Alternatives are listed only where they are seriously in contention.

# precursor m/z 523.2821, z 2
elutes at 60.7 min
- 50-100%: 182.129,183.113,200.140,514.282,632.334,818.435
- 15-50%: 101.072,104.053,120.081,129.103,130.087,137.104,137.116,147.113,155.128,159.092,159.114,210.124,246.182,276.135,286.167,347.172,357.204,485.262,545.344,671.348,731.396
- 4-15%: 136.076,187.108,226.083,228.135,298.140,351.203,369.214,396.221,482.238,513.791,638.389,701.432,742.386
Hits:
1. QVSVFQAMK[+8.0142] (confidence 99%)
Chemical formula: C40[13C]6H76N10[15N]2O13S
Theoretical neutral mass: 1044.5518 Da
Explained intensity: 64%
Protein match: Epiplakin (EPPK1, P58107)
Precursor neutral mass: 1044.550 Da
Residues the ladder does not order: Q1-V2
Ions assigned: 632.334 y5; 818.435 y7; 200.140 a2; 514.282 parent-18(2+); 155.128 y1; 159.114 VS-28 internal; 357.204 y3; 120.081 immonium F; 347.172 FQA internal; 137.116 y1-18; 101.072 a1; 210.124 b2-18; 276.135 FQ internal; 485.262 y4; 104.053 immonium M; 286.167 y2; 731.396 y6; 671.348 b6-18; 187.108 VS internal; 298.140 b3-17; 396.221 b4-18; 228.135 b2; 742.386 b7-18

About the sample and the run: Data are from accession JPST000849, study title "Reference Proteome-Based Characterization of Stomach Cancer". Sample from Homo sapiens. Conditions of this sample: strain: MKN-74; material: cells; health: stomach cancer; fraction: fraction 7. Proteolytic enzyme: trypsin. Setup: Q Exactive, HCD.